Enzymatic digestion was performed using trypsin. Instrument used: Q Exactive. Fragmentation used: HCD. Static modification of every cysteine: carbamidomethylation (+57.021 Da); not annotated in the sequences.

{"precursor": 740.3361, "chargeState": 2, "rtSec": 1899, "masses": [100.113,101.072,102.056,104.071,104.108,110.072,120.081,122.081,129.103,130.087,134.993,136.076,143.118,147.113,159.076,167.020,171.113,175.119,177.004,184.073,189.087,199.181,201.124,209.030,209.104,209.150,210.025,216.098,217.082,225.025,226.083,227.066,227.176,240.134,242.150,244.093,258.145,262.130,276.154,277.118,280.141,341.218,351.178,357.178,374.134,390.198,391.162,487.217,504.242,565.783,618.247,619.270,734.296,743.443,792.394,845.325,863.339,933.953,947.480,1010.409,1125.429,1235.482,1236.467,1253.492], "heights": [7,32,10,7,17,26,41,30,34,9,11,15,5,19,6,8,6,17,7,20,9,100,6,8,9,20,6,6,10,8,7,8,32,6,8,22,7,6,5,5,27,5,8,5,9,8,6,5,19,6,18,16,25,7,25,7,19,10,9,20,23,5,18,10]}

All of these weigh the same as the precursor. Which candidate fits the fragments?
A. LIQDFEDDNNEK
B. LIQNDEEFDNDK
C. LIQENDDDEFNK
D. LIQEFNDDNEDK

A, sequence LIQDFEDDNNEK. Matched b and y ions by option: 11 for A, 4 for B, 4 for C and 4 for D.

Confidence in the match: 0.99
Peak labels: 147.113 is y1 +K, 276.154 is y2 +E, 390.198 is y3 +N, 504.242 is y4 +N, 619.270 is y5 +D, 734.296 is y6 +D, 863.339 is y7 +E, 1010.409 is y8 +F, 1125.429 is y9 +D, 1253.492 is y10 +Q, 227.176 is b2 +LI, 129.103 is y1-H2O, 130.087 is y1-NH3, 258.145 is y2-H2O, 487.217 is y4-NH3, 845.325 is y7-H2O, 1235.482 is y10-H2O, 1236.467 is y10-NH3, 618.247 is y10-H2O^2+, 199.181 is a2, 216.098 is QD-CO internal, 242.150 is IQ internal, 244.093 is QD internal, 277.118 is FE internal, 357.178 is IQD internal, 391.162 is QDF internal, 101.072 is Imm-Q, 102.056 is Imm-E, 120.081 is Imm-F